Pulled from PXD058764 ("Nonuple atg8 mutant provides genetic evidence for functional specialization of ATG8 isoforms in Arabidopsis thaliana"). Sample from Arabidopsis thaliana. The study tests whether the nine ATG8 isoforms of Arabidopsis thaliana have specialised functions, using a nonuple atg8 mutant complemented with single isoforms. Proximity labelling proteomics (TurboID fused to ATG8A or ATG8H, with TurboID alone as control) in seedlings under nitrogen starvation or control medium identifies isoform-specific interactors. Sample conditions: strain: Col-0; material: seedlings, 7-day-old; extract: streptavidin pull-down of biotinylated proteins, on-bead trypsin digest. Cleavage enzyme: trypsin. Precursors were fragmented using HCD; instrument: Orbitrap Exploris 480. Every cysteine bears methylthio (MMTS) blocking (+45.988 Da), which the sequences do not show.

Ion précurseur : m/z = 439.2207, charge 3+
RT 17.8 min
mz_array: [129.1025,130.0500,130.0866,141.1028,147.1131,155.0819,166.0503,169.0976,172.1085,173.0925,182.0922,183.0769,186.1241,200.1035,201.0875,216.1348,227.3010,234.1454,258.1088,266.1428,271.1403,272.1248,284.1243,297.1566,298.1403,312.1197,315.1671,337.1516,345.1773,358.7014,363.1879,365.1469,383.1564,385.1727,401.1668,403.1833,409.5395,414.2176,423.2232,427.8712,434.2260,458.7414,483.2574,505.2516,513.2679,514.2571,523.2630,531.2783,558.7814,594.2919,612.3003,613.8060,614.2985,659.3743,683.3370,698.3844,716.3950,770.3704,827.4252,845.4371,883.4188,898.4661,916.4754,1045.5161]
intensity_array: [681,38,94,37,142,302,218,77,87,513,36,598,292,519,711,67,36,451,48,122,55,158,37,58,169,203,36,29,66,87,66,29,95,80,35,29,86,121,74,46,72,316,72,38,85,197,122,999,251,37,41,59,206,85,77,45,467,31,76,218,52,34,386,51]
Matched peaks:
129.1025	y1-H2O
130.0866	y1-NH3
141.1028	internal PA-CO
147.1131	y1
169.0976	internal PA
172.1085	a2
173.0925	y3-H2O^2
182.0922	b2-H2O
183.0769	b2-NH3
186.1241	internal GK
200.1035	b2
201.0875	internal AE
216.1348	y2-H2O
234.1454	y2
258.1088	internal AEG
266.1428	y5^2
271.1403	b3
272.1248	internal AEA
297.1566	internal EGK-H2O
298.1403	internal PAE
315.1671	internal EGK
345.1773	y3-H2O
358.7014	y7^2
363.1879	y3
383.1564	b4-NH3
385.1727	internal PAES
401.1668	internal AEAE
414.2176	y8-H2O^2
423.2232	y8^2
434.2260	y4
458.7414	y9^2
513.2679	y5-H2O
514.2571	y5-NH3
523.2630	y10^2
531.2783	y5
558.7814	y11^2
613.8060	y12-H2O^2
614.2985	y12-NH3^2
659.3743	y6
698.3844	y7-H2O
716.3950	y7
827.4252	y8-H2O
845.4371	y8
898.4661	y9-H2O
916.4754	y9
1045.5161	y10
Top hit: AQAEAEGKPAESK - 99%
Monoisotopic mass: 1314.6416 Da
Error: -1.0 ppm
Matched intensity: 87%
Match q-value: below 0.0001
Observed mass: 1314.640 Da
Residues the ladder does not order: A1-Q2